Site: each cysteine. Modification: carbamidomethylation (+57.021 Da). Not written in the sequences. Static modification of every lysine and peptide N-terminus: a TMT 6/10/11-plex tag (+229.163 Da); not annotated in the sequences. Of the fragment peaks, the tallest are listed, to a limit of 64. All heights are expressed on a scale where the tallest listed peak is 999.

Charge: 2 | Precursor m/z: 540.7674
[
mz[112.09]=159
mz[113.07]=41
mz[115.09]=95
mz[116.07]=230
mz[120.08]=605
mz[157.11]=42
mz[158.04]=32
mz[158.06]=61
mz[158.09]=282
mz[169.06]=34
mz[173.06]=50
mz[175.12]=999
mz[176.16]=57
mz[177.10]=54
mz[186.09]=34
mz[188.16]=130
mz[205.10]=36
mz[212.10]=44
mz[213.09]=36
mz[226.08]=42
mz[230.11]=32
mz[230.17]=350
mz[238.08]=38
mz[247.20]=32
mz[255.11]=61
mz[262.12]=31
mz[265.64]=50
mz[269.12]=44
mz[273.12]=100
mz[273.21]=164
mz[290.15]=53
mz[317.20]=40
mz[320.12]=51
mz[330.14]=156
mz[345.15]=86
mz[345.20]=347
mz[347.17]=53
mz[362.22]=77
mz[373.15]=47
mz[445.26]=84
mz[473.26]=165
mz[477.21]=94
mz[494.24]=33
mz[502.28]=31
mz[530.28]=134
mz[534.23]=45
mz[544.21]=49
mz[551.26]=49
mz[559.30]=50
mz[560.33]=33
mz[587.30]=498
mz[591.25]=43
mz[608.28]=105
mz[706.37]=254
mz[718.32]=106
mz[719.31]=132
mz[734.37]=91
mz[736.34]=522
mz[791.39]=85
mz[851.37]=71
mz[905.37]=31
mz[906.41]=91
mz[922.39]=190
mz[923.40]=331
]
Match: DQGGFGDR
Confidence in the match: 0.99
Monoisotopic mass: 1079.5199 Da | Precursor error: +0.3 ppm | Share of listed intensity explained: 74% | Bonds covered: 7 of 7 | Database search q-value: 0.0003 | Protein: Far upstream element-binding protein 2 (KHSRP, Q92945) | Protein's organism: Homo sapiens | Order not fixed by the main ion series: none
Labelled peaks:
- Imm-R-NH3, 112.09
- Imm-F, 120.08
- y1-H2O, 157.11
- y1-NH3, 158.09
- int(GD), 173.06
- y1, 175.12
- int(GF-CO), 177.10
- int(QG), 186.09
- int(GF), 205.10
- whole tag, 230.17
- int(GGF), 262.12
- y2-NH3, 273.12
- y2, 290.15
- a1, 317.20
- int(FGD), 320.12
- y3-NH3, 330.14
- b1, 345.20
- y3, 347.17
- a2, 445.26
- b2, 473.26
- y4-NH3, 477.21
- y4, 494.24
- a3, 502.28
- b3, 530.28
- y5-NH3, 534.23
- y5, 551.26
- a4, 559.30
- b4, 587.30
- y6-NH3, 591.25
- y6, 608.28
- a5, 706.37
- y7-H2O, 718.32
- y7-NH3, 719.31
- b5, 734.37
- y7, 736.34
- b6, 791.39
- b7, 906.41

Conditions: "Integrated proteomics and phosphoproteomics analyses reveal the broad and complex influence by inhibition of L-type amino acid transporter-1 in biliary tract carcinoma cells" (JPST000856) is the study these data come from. The sample derives from Homo sapiens. Conditions of this sample: strain: KKU-100; material: biliary tract cancer cells; extract: whole proteome. For digestion, trypsin was used. Run on Q Exactive.